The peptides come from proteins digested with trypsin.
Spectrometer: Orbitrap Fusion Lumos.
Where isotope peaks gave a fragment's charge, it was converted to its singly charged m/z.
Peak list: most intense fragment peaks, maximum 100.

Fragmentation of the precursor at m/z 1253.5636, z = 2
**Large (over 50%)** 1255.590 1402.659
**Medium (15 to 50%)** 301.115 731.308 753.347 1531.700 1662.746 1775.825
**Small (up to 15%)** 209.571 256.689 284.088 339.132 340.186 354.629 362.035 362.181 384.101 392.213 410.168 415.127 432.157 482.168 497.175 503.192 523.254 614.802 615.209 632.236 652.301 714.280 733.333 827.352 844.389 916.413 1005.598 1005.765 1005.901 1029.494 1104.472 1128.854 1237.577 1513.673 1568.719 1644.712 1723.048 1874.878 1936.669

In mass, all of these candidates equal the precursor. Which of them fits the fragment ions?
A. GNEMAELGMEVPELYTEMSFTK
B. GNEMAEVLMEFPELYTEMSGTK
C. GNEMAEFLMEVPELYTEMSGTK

Option B: GNEMAEVLMEFPELYTEMSGTK. Count of matched b and y ions: 5 for A, 18 for B and 12 for C.

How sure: almost certain, 99%
Ion assignments:
- b3-NH3, 284.088
- b3, 301.115
- PEL internal, 340.186
- y4, 392.213
- b4-NH3, 415.127
- b4, 432.157
- b5, 503.192
- y5, 523.254
- b6-NH3, 615.209
- b6, 632.236
- y6, 652.301
- b7-NH3, 714.280
- b7, 731.308
- y7, 753.347
- b8, 844.389
- y8, 916.413
- y9, 1029.494
- b10, 1104.472
- y11-H2O, 1237.577
- y11, 1255.590
- y12, 1402.659
- y13, 1531.700
- y14, 1662.746
- y15, 1775.825